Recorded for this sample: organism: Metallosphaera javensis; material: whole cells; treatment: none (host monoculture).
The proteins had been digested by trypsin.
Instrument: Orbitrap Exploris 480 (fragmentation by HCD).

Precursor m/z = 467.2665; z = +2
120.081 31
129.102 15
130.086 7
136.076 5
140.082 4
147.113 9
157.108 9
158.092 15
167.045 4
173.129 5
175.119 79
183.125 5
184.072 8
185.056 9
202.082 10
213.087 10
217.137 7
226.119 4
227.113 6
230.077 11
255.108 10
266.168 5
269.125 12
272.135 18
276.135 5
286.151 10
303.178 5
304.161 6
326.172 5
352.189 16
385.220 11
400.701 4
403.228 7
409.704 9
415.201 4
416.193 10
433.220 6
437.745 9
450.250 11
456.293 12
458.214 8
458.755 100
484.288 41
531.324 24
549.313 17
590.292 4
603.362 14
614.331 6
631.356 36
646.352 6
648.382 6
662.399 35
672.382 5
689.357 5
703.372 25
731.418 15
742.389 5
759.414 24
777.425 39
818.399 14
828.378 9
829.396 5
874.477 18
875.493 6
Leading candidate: RDIVFQR [0.99]
Calculated mass: 932.5192 Da
Matched intensity: 62%
Bond coverage: 6 of 6
Precursor neutral mass: 932.518 Da
Order not shown by the fragments: none
Explained peaks: F immonium = 120.08; y1-H2O = 157.11; y1-NH3 = 158.09; y1 = 175.12; b2-NH3 = 255.11; b2 = 272.14; internal-FQ = 276.14; y2-NH3 = 286.15; y2 = 303.18; b3 = 385.22; y3-NH3 = 433.22; y3 = 450.25; a4 = 456.29; p-NH3++ = 458.76; b4 = 484.29; y4 = 549.31; a5 = 603.36; b5-NH3 = 614.33; b5 = 631.36; y5 = 662.40; a6 = 731.42; b6-NH3 = 742.39; b6 = 759.41; y6 = 777.43